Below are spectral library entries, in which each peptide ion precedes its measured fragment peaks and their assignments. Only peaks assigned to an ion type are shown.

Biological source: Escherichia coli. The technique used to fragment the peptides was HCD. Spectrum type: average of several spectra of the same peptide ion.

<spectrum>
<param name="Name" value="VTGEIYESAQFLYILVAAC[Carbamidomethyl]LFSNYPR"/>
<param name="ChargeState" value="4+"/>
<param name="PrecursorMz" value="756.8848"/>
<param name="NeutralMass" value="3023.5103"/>
<mz_values>213.1597 227.1749 232.0752 243.1335 246.1268 255.1449 272.1715 274.1219 284.1968 287.1348 293.1130 300.1556 303.1120 326.2440 345.1581 355.2335 387.1875 401.2030 424.2199 435.2349 472.2780 482.2611 489.3055 500.2721 532.2475 549.2777 619.2816 636.3083 663.3347 765.3697 766.3530 783.3776 792.3742 861.3965 879.4153 896.4612 950.4386 1056.4917 1060.4901 1078.5033 1127.5299 1181.5444 1198.5659 1207.5662 1225.5717 1297.6348 1338.6554 1410.7227 1501.7202</mz_values>
<intensity_values>9.5 10.2 7.5 4.1 10.0 14.4 53.6 5.4 8.5 5.8 6.6 7.0 9.8 4.9 4.9 4.3 13.6 11.2 6.1 24.5 5.5 4.7 4.2 17.3 4.8 29.2 4.3 92.4 10.7 5.2 7.1 100.0 9.7 8.9 6.3 39.9 6.7 37.1 4.9 22.1 34.6 4.6 42.5 4.3 19.6 17.2 13.5 9.7 8.6</intensity_values>
<label>"internal-LV" "internal-IL" "internal-AC[Carbamidomethyl]" "internal-EI" "internal-C[Carbamidomethyl]L-CO" "y2-NH3" "y2" "internal-C[Carbamidomethyl]L" "internal-LVA" "internal-SAQ" "internal-YE" "internal-GEI" "internal-AAC[Carbamidomethyl]" "internal-ILV" "internal-AC[Carbamidomethyl]L" "internal-LVAA" "b4" "internal-TGEI" "internal-FLY" "y3" "a5" "b5-H2O" "internal-YILV" "b5" "y4-NH3" "y4" "y5-NH3" "y5" "b6" "y6-H2O" "y6-NH3" "y6" "b7" "b8-H2O" "b8" "y7" "b9" "y8" "b10-H2O" "b10" "y9" "y10-NH3" "y10" "b11-H2O" "b11" "y11" "b12" "y12" "b13"</label>
</spectrum>
Reliability: 99%

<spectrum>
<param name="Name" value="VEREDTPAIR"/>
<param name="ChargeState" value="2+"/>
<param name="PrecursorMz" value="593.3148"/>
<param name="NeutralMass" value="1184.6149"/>
<mz_values>84.0449 86.0969 102.0553 112.0871 157.1084 158.0922 175.1189 201.1236 229.1182 271.1755 288.2026 383.1676 385.2196 401.1761 439.2672 456.2922 470.7459 479.2600 514.2583 557.3417 584.3074 629.2878 672.3661 730.3329 783.3939 801.4070 870.4333 898.4259 940.4773 983.5101 1011.5039 1069.5194</mz_values>
<intensity_values>5.7 42.8 8.3 11.2 9.2 13.4 100.0 19.6 14.9 12.0 6.0 5.1 7.7 5.0 6.3 22.4 6.8 28.7 4.0 71.8 10.9 68.5 9.4 10.3 4.4 13.7 5.5 29.7 9.5 14.3 13.1 4.8</intensity_values>
<label>"E-H2O immonium" "L/I immonium" "E immonium" "R-NH3 immonium" "y1-H2O" "y1-NH3" "y1" "a2" "b2" "y2-NH3" "y2" "internal-RED-H2O" "b3" "internal-RED" "y4-NH3" "y4" "y8-NH3++" "y8++" "b4" "y5" "precursor-H2O++" "b5" "y6" "b6" "y7-H2O" "y7" "a8" "b8" "y8-NH3" "a9" "b9" "y9-NH3"</label>
</spectrum>
Reliability: 99%

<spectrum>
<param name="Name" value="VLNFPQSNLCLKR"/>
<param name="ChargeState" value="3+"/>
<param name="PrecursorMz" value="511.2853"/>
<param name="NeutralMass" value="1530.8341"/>
<mz_values>120.0807 175.1187 185.1645 213.1596 226.1181 519.3057 746.4318 833.4631 944.4966 961.5218 1058.5713</mz_values>
<intensity_values>97.8 70.3 100.0 27.9 34.3 18.1 12.1 67.1 16.4 36.1 30.6</intensity_values>
<label>"F immonium" "y1" "a2" "b2" "internal-PQ" "y4" "y6" "y7" "y8-NH3" "y8" "y9"</label>
</spectrum>
Reliability: 99%

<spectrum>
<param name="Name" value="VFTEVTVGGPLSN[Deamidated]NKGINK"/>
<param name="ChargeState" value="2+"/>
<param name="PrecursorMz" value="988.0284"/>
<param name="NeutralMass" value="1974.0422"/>
<mz_values>147.1135 212.1044 219.1519 231.0994 247.1465 258.1473 261.1582 348.1950 413.2074 429.2437 431.2660 459.2274 477.2364 558.2960 559.3646 659.3455 673.4034 677.3554 758.4151 776.4299 788.4345 875.4635 979.0322 1085.6086 1142.6262 1181.6313 1182.6353 1199.6449 1298.7191 1399.7679</mz_values>
<intensity_values>28.4 9.4 16.0 11.8 15.8 14.8 19.0 13.4 11.6 11.1 15.7 24.3 34.1 11.6 11.4 33.2 63.4 13.3 17.7 9.7 28.2 17.5 39.5 27.4 35.3 12.5 14.9 100.0 32.9 52.0</intensity_values>
<label>"y1" "internal-GGP" "a2" "internal-TE" "b2" "internal-TVG" "y2" "b3" "internal-PLSN[Deamidated]" "internal-EVTV" "y4" "b4-H2O" "b4" "b5-H2O" "y5" "b6-H2O" "y6" "b6" "b7-H2O" "b7" "y7" "y8" "precursor-H2O++" "y10" "y11" "y12-H2O" "y12-NH3" "y12" "y13" "y14"</label>
</spectrum>
Reliability: 95%
Not ruled out: VFTEVTVGGPLSNN[Deamidated]KGINK, probability 5%